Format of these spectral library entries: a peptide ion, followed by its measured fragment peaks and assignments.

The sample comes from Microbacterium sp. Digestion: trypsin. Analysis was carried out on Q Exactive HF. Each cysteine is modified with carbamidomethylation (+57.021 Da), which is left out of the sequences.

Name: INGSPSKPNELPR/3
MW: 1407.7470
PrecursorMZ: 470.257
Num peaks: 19
129.066 9
129.102 45
156.930 6
172.071 8 int(NG)
175.119 24 y1
183.113 20
200.103 8
216.134 20 int(SK)
228.134 8 b2
232.386 6
237.124 32
272.172 9 y2
313.186 22 int(PSK)
327.167 6
519.293 20 y9++
639.836 8
675.370 10
725.394 100 y6
940.522 9 y8
Est. probability: 99%

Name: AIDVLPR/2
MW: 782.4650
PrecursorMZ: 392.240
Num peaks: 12
70.066 8 P immonium
86.097 73 L/I immonium
109.740 6
149.023 11
157.134 100 a2
185.128 19 b2
213.007 7
255.144 10 y2-NH3
272.172 8 y2
484.325 27 y4
503.526 7
599.351 41 y5
Est. probability: 98%

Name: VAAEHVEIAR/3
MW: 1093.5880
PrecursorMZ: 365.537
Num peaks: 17
84.082 20
86.097 97 L/I immonium
86.396 19
102.055 31 E immonium
110.072 90 H immonium
136.077 21
143.118 87 a2
171.113 19 b2
175.119 100 y1
212.372 37
267.109 24 int(EH)
317.193 29
362.707 28 y6++
446.235 24
488.281 68 y4
587.352 96 y5
724.409 25 y6
Est. probability: 99%